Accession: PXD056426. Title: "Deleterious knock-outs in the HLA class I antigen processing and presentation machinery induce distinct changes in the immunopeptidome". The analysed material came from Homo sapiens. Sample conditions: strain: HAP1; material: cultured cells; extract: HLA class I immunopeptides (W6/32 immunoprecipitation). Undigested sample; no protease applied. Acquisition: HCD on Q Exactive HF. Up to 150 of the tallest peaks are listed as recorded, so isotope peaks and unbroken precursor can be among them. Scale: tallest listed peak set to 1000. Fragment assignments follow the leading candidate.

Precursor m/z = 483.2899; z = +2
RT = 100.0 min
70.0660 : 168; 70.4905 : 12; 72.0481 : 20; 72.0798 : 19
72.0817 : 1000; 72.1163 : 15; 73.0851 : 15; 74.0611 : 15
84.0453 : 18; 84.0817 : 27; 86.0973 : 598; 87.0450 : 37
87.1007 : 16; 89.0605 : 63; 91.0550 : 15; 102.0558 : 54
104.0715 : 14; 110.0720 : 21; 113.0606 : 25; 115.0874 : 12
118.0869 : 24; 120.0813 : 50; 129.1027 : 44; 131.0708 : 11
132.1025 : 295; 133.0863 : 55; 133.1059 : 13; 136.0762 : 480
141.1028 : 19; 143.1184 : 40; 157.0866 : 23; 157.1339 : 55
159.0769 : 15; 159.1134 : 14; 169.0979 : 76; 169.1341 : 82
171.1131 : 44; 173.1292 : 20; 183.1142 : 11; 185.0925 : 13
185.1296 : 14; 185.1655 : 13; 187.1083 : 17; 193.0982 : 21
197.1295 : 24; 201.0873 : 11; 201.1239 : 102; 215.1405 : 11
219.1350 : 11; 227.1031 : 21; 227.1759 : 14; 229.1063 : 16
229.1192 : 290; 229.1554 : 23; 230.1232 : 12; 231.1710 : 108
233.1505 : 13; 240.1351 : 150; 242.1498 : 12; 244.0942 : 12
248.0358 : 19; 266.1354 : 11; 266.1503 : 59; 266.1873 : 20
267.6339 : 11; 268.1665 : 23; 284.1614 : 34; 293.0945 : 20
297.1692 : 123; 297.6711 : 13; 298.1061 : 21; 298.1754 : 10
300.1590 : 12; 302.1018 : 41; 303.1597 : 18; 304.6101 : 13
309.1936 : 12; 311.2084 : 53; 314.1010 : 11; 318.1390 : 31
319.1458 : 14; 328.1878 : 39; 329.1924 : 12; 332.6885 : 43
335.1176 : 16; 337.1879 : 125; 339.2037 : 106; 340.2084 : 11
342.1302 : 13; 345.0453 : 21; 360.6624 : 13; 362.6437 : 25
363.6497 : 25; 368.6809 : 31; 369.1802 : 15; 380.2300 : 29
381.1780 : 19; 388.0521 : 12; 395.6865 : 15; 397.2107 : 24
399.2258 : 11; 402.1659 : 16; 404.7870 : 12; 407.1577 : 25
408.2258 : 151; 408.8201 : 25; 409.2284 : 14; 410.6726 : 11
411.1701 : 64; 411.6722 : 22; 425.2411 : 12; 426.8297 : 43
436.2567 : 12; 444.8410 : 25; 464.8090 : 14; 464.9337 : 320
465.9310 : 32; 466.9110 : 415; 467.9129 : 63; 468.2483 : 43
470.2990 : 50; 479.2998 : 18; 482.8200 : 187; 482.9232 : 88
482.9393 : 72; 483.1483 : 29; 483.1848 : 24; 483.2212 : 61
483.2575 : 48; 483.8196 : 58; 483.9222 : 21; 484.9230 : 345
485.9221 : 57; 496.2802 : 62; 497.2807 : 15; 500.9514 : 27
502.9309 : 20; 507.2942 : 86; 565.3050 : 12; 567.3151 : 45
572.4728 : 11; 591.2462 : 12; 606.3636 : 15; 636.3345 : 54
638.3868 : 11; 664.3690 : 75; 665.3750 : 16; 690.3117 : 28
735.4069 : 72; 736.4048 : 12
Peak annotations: y1+ = 132.1025; y2+ = 231.1710; y5+ = 470.2990; y7+ = 638.3868; b2+ = 229.1192; b3+ = 328.1878; b4+ = 425.2411; b5+ = 496.2802; b7+ = 664.3690; b8+ = 735.4069; a2+ = 201.1239; int(APA) = 240.1351; int(AAV) = 242.1498; int(PAP) = 266.1503; int(VPA) = 268.1665; int(PAPA) = 337.1879; int(PAAV) = 339.2037; int(EVPA) = 397.2107; int(PAPAA) = 408.2258; int(PAPAAV) = 507.2942; imm. P = 70.0660; imm. V = 72.0817; imm. E-H2O = 84.0453; imm. L/I = 86.0973; imm. E = 102.0558; imm. V M+1 = 73.0851; imm. L/I M+1 = 87.1007; y1+ M+1 = 133.1059; b2+ M+1 = 230.1232; b3+ M+1 = 329.1924; int(PAAV) M+1 = 340.2084; int(PAPAA) M+1 = 409.2284; b5+ M+1 = 497.2807; b7+ M+1 = 665.3750; b8+ M+1 = 736.4048
Possible sequences:
1) VEVPAPAAVL (98%)
Formula: C45H76N10O13
Theoretical neutral mass: 964.5593 Da
Precursor error: +6.1 ppm
Intensity explained: 45%
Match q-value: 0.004
Organism: Homo sapiens
Measured neutral mass: 964.565 Da